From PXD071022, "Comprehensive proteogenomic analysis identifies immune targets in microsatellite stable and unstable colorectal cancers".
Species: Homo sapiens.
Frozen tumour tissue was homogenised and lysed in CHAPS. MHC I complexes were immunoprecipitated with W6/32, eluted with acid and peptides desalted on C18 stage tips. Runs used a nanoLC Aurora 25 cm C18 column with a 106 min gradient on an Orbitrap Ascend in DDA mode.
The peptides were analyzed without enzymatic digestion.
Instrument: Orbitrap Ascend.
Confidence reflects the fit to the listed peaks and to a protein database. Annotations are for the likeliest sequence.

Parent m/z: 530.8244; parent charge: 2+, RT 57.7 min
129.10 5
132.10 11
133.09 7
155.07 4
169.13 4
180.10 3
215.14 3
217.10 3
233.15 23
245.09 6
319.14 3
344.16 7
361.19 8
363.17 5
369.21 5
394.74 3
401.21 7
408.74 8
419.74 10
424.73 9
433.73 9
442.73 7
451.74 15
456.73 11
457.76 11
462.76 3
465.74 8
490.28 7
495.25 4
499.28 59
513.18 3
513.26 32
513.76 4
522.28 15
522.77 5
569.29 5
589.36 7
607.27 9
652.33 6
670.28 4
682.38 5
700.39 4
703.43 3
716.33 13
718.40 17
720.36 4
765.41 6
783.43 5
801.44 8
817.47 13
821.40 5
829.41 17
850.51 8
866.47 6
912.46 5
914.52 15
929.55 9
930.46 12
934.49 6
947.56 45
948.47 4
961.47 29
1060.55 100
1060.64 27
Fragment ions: 132.10 y1 +L, 703.43 y6, 850.51 y7 +F, 947.56 y8 +P, 929.55 b8, 215.14 y4-NH3²⁺, 1060.64 parent
Candidates, best first:
1) IPFEKSKVL	60%
2) LPKTVYNLL	30%
More than one peptide fits the precursor and some of the fragments.
Observed mass: 1059.634 Da